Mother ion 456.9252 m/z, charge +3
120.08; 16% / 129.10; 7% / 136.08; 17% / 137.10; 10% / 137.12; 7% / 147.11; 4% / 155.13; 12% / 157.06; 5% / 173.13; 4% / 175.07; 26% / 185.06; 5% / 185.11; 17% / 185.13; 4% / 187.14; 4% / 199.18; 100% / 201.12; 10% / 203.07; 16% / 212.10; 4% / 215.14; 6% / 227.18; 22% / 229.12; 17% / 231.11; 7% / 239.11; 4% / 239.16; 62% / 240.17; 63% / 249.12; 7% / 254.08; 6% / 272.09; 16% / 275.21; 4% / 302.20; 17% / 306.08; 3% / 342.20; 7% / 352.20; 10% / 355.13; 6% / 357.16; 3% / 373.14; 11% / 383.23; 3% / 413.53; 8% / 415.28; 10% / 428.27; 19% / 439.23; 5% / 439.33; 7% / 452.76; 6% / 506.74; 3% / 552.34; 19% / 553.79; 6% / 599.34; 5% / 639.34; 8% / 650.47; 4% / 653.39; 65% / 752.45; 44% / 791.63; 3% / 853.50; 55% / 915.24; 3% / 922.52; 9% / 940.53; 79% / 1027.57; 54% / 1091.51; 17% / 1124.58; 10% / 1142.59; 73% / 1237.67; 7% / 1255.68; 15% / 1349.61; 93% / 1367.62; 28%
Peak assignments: [(155.13, "y1"), (302.20, "y2"), (415.28, "y3"), (552.34, "y4"), (653.39, "y5"), (752.45, "y6"), (853.50, "y7"), (940.53, "y8"), (1027.57, "y9"), (1142.59, "y10"), (1255.68, "y11"), (227.18, "b2"), (342.20, "b3"), (137.12, "y1-H2O"), (922.52, "y8-H2O"), (1124.58, "y10-H2O"), (1237.67, "y11-H2O"), (199.18, "a2"), (157.06, "internal SS-H2O"), (173.13, "internal TV-CO"), (175.07, "internal SS"), (185.06, "internal DS-H2O"), (201.12, "internal TV"), (203.07, "internal DS"), (229.12, "internal LD"), (239.11, "internal TH"), (352.20, "internal THL"), (439.23, "internal TVTH"), (120.08, "Imm-F")]
Top hit: LLDSSTVTHLFK[Label:13C(6)15N(2)] 99%
Modified residues: a heavy SILAC label on K12
Chemical formula: C56[13C]6H101N13[15N]2O19
Share of listed intensity explained: 60%
Bond coverage: 11 of 11
Protein: Proteasome subunit alpha type-6 (PSMA6, P60900)
Protein's organism: Homo sapiens
Order not fixed by the main ion series: none

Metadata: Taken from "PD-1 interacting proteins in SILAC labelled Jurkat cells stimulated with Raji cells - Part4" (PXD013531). The biological material was derived from Homo sapiens. Sample conditions: strain: Jurkat T cells with heavy-labelled Raji B cells; material: PD-1-OST affinity-purified complexes from cell lysate; extract: Strep-Tactin affinity purification. The protease here was trypsin. Instrument | Orbitrap Fusion Lumos. These are deconvoluted peaks, so an ion of higher charge, the precursor included, can appear at its 1+ m/z.